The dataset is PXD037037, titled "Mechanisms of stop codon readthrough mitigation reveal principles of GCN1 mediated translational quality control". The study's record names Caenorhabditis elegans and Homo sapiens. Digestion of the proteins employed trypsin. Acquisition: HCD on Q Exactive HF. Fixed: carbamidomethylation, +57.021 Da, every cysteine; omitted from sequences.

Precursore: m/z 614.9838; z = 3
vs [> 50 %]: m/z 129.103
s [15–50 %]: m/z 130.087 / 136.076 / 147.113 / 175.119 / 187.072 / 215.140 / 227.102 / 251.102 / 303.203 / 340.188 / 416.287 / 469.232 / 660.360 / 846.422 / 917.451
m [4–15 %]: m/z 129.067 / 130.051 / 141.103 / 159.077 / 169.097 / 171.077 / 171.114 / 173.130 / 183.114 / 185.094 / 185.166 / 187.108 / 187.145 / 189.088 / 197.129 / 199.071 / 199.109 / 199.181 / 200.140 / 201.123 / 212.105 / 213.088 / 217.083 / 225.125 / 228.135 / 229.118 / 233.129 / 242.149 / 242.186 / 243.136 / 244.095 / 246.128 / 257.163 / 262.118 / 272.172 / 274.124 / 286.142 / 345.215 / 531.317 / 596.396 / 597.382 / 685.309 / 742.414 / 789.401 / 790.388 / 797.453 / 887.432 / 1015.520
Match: LKPELESEAGEEDLGVK
Certainty: 99%
Modifications: none
Precursor error: +2.0 ppm
Matched intensity: 40%
Cleavages seen: 9 of 16
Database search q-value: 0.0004
Source protein: Glutaredoxin domain-containing protein (CELE_F47B8.3, Q20519)
Protein's organism: Caenorhabditis elegans
Observed mass: 1841.930 Da
Peak assignments: {"129.103": "y1-H2O", "130.087": "y1-NH3", "147.113": "y1", "242.186": "b2", "286.142": "int(DLG)", "303.203": "y3", "340.188": "int(PEL)", "416.287": "y4", "469.232": "int(PELE)", "531.317": "y5", "660.360": "y6", "685.309": "int(PELESE)", "789.401": "y7", "846.422": "y8", "917.451": "y9"}